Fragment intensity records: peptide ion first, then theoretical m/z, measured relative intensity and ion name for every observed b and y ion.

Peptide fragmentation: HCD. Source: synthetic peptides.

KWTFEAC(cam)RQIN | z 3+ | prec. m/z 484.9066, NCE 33
Mz: 133.061, rel: 100.0, id: y(1)
Mz: 315.182, rel: 17.0, id: b(2)
Mz: 346.674, rel: 4.3, id: b(5)²⁺
Mz: 416.229, rel: 25.5, id: b(3)
Mz: 530.305, rel: 12.8, id: y(4)
Mz: 540.258, rel: 19.2, id: b(8)²⁺
Mz: 563.298, rel: 34.1, id: b(4)
Mz: 604.287, rel: 51.1, id: b(9)²⁺
Mz: 660.830, rel: 6.4, id: b(10)²⁺
Mz: 690.335, rel: 10.6, id: y(5)
Mz: 692.340, rel: 23.4, id: b(5)
Mz: 761.372, rel: 8.5, id: y(6)
Mz: 763.377, rel: 6.4, id: b(6)

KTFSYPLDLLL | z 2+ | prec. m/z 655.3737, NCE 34
Mz: 132.102, rel: 26.0, id: y(1)
Mz: 230.150, rel: 5.0, id: b(2)
Mz: 245.186, rel: 66.0, id: y(2)
Mz: 362.687, rel: 13.0, id: b(6)²⁺
Mz: 377.218, rel: 4.0, id: b(3)
Mz: 464.250, rel: 6.0, id: b(4)
Mz: 476.742, rel: 18.0, id: b(8)²⁺
Mz: 533.284, rel: 4.0, id: b(9)²⁺
Mz: 627.314, rel: 55.0, id: b(5)
Mz: 683.434, rel: 11.0, id: y(6)
Mz: 724.366, rel: 4.0, id: b(6)
Mz: 837.451, rel: 14.0, id: b(7)
Mz: 952.477, rel: 100.0, id: b(8)
Mz: 1065.562, rel: 83.0, id: b(9)
Mz: 1178.646, rel: 7.0, id: b(10)

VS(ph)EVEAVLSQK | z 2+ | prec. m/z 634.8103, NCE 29
Mz: 147.113, rel: 20.0, id: y(1)
Mz: 267.074, rel: 8.0, id: b(2)
Mz: 275.171, rel: 11.0, id: y(2)
Mz: 362.203, rel: 48.0, id: y(3)
Mz: 396.117, rel: 4.0, id: b(3)
Mz: 437.256, rel: 5.0, id: y(8)²⁺
Mz: 475.287, rel: 50.0, id: y(4)
Mz: 574.356, rel: 31.0, id: y(5)
Mz: 645.393, rel: 52.0, id: y(6)
Mz: 774.436, rel: 100.0, id: y(7)
Mz: 873.504, rel: 37.0, id: y(8)
Mz: 1002.547, rel: 14.0, id: y(9)
Mz: 1169.545, rel: 9.0, id: y(10)

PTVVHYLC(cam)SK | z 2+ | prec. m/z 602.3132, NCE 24
Mz: 147.113, rel: 13.0, id: y(1)
Mz: 199.108, rel: 32.0, id: b(2)
Mz: 234.145, rel: 12.0, id: y(2)
Mz: 298.176, rel: 44.0, id: b(3)
Mz: 394.175, rel: 20.0, id: y(3)
Mz: 397.245, rel: 37.0, id: b(4)
Mz: 404.195, rel: 10.0, id: y(6)²⁺
Mz: 453.729, rel: 10.0, id: y(7)²⁺
Mz: 485.744, rel: 4.0, id: b(8)²⁺
Mz: 503.263, rel: 43.0, id: y(8)²⁺
Mz: 507.260, rel: 19.0, id: y(4)
Mz: 534.303, rel: 24.0, id: b(5)
Mz: 553.787, rel: 48.0, id: y(9)²⁺
Mz: 670.323, rel: 43.0, id: y(5)
Mz: 697.367, rel: 12.0, id: b(6)
Mz: 807.382, rel: 100.0, id: y(6)
Mz: 810.451, rel: 12.0, id: b(7)
Mz: 906.450, rel: 63.0, id: y(7)
Mz: 970.482, rel: 13.0, id: b(8)
Mz: 1005.519, rel: 36.0, id: y(8)
Mz: 1057.514, rel: 4.0, id: b(9)
Mz: 1106.566, rel: 15.0, id: y(9)

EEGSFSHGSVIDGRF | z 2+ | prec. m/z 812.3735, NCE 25
Mz: 259.092, rel: 6.0, id: b(2)
Mz: 316.114, rel: 2.0, id: b(3)
Mz: 379.209, rel: 100.0, id: y(3)
Mz: 403.146, rel: 7.0, id: b(4)
Mz: 494.236, rel: 35.0, id: y(4)
Mz: 537.770, rel: 16.0, id: y(10)²⁺
Mz: 550.214, rel: 5.0, id: b(5)
Mz: 607.320, rel: 21.0, id: y(5)
Mz: 611.304, rel: 13.0, id: y(11)²⁺
Mz: 637.246, rel: 4.0, id: b(6)
Mz: 654.820, rel: 14.0, id: y(12)²⁺
Mz: 683.331, rel: 70.0, id: y(13)²⁺
Mz: 706.388, rel: 11.0, id: y(6)
Mz: 729.834, rel: 29.0, id: b(14)²⁺
Mz: 747.852, rel: 17.0, id: y(14)²⁺
Mz: 774.305, rel: 27.0, id: b(7)
Mz: 793.420, rel: 15.0, id: y(7)
Mz: 831.327, rel: 9.0, id: b(8)
Mz: 850.442, rel: 84.0, id: y(8)
Mz: 918.359, rel: 10.0, id: b(9)
Mz: 987.501, rel: 39.0, id: y(9)
Mz: 1017.427, rel: 13.0, id: b(10)
Mz: 1074.533, rel: 38.0, id: y(10)
Mz: 1130.511, rel: 11.0, id: b(11)
Mz: 1221.601, rel: 7.0, id: y(11)
Mz: 1245.538, rel: 43.0, id: b(12)
Mz: 1365.655, rel: 4.0, id: y(13)

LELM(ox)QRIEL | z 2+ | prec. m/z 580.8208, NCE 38
Mz: 132.102, rel: 13.1, id: y(1)
Mz: 243.134, rel: 100.0, id: b(2)
Mz: 356.218, rel: 7.1, id: b(3)
Mz: 394.210, rel: 6.1, id: b(6)²⁺
Mz: 459.758, rel: 1.0, id: y(7)²⁺
Mz: 530.330, rel: 14.1, id: y(4)
Mz: 658.388, rel: 49.5, id: y(5)
Mz: 787.413, rel: 23.2, id: b(6)
Mz: 805.424, rel: 38.4, id: y(6)
Mz: 900.497, rel: 3.0, id: b(7)
Mz: 918.508, rel: 32.3, id: y(7)
Mz: 1029.540, rel: 5.1, id: b(8)
Mz: 1047.550, rel: 12.1, id: y(8)

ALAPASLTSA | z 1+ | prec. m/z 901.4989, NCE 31
Mz: 177.087, rel: 5.0, id: y(2)
Mz: 185.128, rel: 25.0, id: b(2)
Mz: 256.166, rel: 19.0, id: b(3)
Mz: 278.135, rel: 15.0, id: y(3)
Mz: 353.218, rel: 20.0, id: b(4)
Mz: 391.219, rel: 4.0, id: y(4)
Mz: 424.255, rel: 18.0, id: b(5)
Mz: 478.251, rel: 7.0, id: y(5)
Mz: 511.287, rel: 29.0, id: b(6)
Mz: 549.288, rel: 3.0, id: y(6)
Mz: 624.372, rel: 12.0, id: b(7)
Mz: 646.341, rel: 100.0, id: y(7)
Mz: 717.378, rel: 17.0, id: y(8)
Mz: 725.419, rel: 7.0, id: b(8)
Mz: 812.451, rel: 2.0, id: b(9)